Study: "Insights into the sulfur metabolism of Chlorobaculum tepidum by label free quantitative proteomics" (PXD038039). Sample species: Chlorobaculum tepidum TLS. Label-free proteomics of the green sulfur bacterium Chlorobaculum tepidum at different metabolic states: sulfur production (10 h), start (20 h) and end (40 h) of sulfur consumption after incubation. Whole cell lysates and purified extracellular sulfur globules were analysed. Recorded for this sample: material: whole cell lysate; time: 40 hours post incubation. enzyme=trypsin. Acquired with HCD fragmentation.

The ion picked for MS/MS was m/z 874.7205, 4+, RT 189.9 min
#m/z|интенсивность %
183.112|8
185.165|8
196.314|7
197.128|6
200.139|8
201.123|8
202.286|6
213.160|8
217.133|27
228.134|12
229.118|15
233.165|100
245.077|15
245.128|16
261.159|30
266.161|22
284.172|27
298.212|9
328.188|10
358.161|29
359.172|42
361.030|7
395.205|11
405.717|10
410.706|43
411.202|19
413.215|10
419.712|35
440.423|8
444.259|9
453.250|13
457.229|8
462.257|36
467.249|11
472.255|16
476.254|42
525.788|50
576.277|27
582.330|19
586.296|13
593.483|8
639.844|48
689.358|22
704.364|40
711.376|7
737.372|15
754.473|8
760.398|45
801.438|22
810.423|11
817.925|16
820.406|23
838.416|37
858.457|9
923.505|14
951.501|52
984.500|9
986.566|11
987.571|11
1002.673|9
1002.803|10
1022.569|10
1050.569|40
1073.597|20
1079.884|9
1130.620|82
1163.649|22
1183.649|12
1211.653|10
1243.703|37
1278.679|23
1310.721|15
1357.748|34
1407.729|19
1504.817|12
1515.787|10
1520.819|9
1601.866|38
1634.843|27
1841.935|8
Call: LFPGNRPTNTIVLDELNPFNLGSLIALYEHK - high, 99%
Modified residues: none
Formula: C161H251N41O46
Protein match: Glucose-6-phosphate isomerase (pgi, Q8KDQ7)
Protein's organism: Chlorobaculum tepidum
Annotation: 233.165 a2; 261.159 b2; 266.161 y2-H2O; 284.172 y2; 298.212 int. LIA; 328.188 int. VLD; 358.161 int. LDE; 359.172 int. NPF; 395.205 y3-H2O; 413.215 y3; 453.250 y12(3+); 457.229 int. VLDE; 472.255 int. LNPF; 576.277 y4; 689.358 y5; 760.398 y6; 801.438 y14(2+); 858.457 y15(2+); 986.566 y8; 987.571 y8 isotope; 1073.597 y9; 1130.620 y10; 1211.653 b11; 1243.703 y11; 1310.721 b12; 1357.748 y12; 1504.817 y13; 1520.819 b14-H2O; 1601.866 y14